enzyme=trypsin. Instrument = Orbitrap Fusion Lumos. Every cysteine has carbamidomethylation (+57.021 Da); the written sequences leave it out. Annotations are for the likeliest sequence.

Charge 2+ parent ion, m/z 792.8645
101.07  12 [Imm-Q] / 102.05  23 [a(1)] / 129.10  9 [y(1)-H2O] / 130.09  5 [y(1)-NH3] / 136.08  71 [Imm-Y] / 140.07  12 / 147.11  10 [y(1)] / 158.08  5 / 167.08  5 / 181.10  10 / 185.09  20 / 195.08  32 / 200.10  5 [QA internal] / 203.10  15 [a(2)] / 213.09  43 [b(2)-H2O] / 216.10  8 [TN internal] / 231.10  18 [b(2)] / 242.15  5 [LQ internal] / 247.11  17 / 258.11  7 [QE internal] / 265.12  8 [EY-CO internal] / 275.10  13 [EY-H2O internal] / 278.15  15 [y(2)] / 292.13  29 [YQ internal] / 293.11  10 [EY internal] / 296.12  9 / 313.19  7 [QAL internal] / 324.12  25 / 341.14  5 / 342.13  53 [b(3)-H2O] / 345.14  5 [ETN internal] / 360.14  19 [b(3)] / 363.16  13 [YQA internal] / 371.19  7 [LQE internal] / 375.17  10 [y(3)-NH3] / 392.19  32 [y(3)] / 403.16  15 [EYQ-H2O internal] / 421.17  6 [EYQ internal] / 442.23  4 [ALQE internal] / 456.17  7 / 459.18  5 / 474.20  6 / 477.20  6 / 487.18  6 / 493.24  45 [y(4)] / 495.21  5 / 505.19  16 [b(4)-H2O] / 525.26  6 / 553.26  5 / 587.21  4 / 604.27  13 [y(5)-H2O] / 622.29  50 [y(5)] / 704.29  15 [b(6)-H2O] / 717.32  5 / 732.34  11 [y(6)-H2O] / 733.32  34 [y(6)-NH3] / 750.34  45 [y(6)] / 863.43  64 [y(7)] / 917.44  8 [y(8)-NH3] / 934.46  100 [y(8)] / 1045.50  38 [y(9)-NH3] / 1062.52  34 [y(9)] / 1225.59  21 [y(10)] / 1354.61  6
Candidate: ETEYQALQETNMK (confidence 0.99)
Molecular formula: C66H105N17O26S
Calculated mass: 1583.7137 Da
Share of listed intensity explained: 83%
Bond coverage: 11 of 12
Neutral mass: 1583.714 Da